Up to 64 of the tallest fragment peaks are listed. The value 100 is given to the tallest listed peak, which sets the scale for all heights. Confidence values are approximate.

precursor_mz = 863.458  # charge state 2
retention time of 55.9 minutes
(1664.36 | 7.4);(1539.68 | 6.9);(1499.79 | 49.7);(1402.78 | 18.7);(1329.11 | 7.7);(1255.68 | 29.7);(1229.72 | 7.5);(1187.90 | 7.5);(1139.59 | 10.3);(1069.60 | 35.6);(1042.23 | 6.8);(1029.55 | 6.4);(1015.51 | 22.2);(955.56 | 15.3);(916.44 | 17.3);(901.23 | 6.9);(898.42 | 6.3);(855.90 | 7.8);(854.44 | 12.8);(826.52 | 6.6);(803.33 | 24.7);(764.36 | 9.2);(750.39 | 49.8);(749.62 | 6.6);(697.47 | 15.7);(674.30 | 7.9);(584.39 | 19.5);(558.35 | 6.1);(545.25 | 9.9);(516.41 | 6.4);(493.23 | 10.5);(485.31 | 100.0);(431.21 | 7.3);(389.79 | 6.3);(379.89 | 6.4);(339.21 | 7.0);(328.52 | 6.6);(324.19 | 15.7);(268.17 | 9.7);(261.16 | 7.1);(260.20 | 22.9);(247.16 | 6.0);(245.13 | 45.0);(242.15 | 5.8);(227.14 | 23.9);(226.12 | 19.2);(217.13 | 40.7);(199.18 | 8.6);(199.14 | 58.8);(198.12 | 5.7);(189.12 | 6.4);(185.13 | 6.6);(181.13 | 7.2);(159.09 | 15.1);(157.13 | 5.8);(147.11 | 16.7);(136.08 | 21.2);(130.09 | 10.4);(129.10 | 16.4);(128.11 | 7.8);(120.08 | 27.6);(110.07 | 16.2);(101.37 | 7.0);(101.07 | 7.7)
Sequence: [Acetyl]-ALPFWNEEIVPQIK
Confidence: 90%
PTMs: acetylation on the N-terminus | Calculated monoisotopic mass: 1724.9138 Da | Share of listed intensity explained: 67% | Precursor neutral mass: 1724.901 Da | Stretches of unproven order: A1-L2, P11-Q12
Peak labels:
485.31: y4+
199.14: a2+
750.39: y12++
1499.79: y12+
245.13: internal PF
217.13: internal PF-CO
1069.60: y9+
1255.68: y10+
120.08: immonium F
227.14: b2+
260.20: y2+
584.39: y5+
226.12: internal PQ
147.11: y1+
129.10: y1-H2O+
697.47: y6+
324.19: b3+
955.56: y8+
159.09: immonium W
854.44: p-H2O++
130.09: y1-NH3+
545.25: internal PFWN
674.30: internal PFWNE
101.07: immonium Q
431.21: internal PFW
826.52: y7+
242.15: internal QI

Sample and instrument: Species of origin: Homo sapiens. Proteolysis was carried out with trypsin. Fragmentation method: HCD.